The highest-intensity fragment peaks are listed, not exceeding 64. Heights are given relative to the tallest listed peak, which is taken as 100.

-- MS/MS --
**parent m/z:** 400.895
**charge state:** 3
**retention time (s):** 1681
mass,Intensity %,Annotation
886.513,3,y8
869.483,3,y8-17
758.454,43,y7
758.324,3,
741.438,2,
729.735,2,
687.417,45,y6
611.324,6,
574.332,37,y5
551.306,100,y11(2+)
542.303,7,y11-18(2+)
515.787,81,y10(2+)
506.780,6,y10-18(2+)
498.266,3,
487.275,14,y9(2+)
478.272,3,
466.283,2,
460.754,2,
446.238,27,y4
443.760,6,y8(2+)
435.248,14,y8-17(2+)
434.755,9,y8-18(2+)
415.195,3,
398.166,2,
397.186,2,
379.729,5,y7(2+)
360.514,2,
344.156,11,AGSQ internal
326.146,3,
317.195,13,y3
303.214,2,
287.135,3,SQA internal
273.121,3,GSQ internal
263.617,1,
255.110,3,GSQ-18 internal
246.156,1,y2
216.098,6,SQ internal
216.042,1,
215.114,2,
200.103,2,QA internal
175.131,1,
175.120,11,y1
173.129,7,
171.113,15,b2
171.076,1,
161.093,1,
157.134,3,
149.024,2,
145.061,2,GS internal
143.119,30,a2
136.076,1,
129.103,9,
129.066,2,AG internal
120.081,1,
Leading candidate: VAGSQALKEAAR (firm)
Bond coverage: 11 of 11
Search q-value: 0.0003
Measured neutral mass: 1199.663 Da
Order taken from the database: none

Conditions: Digested with trypsin. Instrument: Q Exactive, HCD.